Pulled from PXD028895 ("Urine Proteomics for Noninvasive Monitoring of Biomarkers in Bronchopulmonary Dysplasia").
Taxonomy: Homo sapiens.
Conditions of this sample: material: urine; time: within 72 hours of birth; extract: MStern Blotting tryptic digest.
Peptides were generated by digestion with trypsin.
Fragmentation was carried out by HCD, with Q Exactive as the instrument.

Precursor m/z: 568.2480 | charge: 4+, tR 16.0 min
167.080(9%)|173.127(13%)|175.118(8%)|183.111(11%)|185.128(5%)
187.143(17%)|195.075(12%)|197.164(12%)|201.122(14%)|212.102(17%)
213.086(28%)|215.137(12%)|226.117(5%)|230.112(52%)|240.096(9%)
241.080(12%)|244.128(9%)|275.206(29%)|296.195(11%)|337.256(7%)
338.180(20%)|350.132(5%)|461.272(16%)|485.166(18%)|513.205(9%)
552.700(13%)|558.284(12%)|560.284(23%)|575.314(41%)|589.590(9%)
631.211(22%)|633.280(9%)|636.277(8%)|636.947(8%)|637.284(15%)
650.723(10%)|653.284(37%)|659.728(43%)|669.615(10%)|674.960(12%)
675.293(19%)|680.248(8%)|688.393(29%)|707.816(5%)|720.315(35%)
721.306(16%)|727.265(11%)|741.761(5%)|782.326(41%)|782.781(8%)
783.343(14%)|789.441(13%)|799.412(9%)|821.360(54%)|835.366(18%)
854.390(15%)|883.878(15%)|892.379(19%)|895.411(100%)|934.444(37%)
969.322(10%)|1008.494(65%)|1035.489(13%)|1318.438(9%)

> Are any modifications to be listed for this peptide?
Reportable modification: yes; carbamidomethylation on C6 and carbamidomethylation on C8.

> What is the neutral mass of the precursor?
The value is 2268.963 Da, the product of (m/z − 1.00728) and 4.

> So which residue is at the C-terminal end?
It is lysine (K).

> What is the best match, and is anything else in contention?
TGSHHC[Carbamidomethyl]EC[Carbamidomethyl]YEGYTLNADKK, confident, 99%

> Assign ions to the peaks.
275.206 y2, 350.132 internal YEG, 461.272 y4, 485.166 b8^2, 558.284 y5-NH3, 575.314 y5, 631.211 b10^2, 650.723 b11-H2O^2, 659.728 b11^2, 680.248 b6, 688.393 y6, 782.781 b13-H2O^2, 789.441 y7, 969.322 b8, 1318.438 b11

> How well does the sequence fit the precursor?
The calculated value is m/z 568.2455, and the resulting error is +4.4 ppm.

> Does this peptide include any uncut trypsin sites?
1 missed: after K18.

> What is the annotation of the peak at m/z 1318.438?
That's b11 at m/z 1318.438, in other words the first 11 residues (TGSHHCECYEG), charge 1+.